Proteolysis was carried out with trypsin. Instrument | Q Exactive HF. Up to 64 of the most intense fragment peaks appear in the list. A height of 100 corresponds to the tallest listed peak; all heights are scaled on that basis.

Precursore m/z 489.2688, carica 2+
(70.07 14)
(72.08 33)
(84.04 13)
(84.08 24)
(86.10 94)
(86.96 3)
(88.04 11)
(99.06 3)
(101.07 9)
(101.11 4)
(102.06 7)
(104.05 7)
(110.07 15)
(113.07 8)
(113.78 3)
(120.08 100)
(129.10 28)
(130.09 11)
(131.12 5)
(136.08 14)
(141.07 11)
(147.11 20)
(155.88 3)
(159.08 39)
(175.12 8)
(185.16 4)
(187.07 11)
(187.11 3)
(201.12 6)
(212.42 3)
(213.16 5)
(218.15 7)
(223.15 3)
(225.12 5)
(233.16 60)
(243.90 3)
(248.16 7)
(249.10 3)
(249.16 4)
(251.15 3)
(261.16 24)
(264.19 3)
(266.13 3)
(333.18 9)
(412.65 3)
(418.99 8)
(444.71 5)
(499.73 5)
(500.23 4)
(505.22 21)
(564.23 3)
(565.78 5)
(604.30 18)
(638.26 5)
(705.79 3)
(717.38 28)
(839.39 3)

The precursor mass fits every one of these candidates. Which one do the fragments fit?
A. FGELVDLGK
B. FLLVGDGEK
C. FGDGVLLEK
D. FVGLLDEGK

FLLVGDGEK, listed as B. Per candidate, the matched b and y ions number 1 for A, 6 for B, 1 for C and 2 for D.

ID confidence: confident, 99%
Fragment ions:
- immonium V, 72.08
- immonium E-18, 84.04
- immonium K-17, 84.08
- immonium L/I, 86.10
- immonium D, 88.04
- immonium K, 101.11
- immonium E, 102.06
- immonium F, 120.08
- y1-18, 129.10
- y1-17, 130.09
- y1, 147.11
- GE-28 internal, 159.08
- LV-28 internal, 185.16
- GE internal, 187.07
- LV internal, 213.16
- a2, 233.16
- b2, 261.16
- y3, 333.18
- y5, 505.22
- y6, 604.30
- y7, 717.38